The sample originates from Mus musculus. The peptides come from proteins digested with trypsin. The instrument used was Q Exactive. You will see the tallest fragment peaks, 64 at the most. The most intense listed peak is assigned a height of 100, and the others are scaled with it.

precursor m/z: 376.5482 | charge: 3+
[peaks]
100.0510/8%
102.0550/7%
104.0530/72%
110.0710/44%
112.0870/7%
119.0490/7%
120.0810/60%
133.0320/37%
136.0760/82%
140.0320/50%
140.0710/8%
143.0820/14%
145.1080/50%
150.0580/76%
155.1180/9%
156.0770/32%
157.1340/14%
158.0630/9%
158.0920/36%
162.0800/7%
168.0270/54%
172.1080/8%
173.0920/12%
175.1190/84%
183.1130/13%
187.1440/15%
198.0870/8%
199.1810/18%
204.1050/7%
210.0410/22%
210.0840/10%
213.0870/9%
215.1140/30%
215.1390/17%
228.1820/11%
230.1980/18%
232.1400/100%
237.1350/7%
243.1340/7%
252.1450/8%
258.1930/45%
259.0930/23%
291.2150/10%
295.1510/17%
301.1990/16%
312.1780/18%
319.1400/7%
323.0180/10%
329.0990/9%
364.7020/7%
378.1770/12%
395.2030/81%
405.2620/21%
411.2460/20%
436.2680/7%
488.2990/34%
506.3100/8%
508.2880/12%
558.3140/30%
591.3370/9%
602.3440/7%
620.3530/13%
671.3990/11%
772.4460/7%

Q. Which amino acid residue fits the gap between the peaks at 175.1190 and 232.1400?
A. Gap: 57.0210 | Match: glycine (G) | Residue mass: 57.0215

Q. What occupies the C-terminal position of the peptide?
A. R (arginine).

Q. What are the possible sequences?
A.
#1 [iTRAQ4plex]-IFTNLYGR	99%

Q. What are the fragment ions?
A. 112.0870 imm R-NH3 | 120.0810 imm F | 136.0760 imm Y | 145.1080 whole tag | 158.0920 y1-NH3 | 175.1190 y1 | 215.1140 y2-NH3 | 230.1980 a1 | 232.1400 y2 | 258.1930 b1 | 378.1770 y3-NH3 | 395.2030 y3 | 405.2620 b2 | 488.2990 b3-H2O | 506.3100 b3 | 508.2880 y4 | 602.3440 b4-H2O | 620.3530 b4

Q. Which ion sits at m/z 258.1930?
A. m/z: 258.1930 | Ion: b1 | Description: the first residue (I), charge 1+

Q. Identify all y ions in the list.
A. y1, y2, y3 and y4.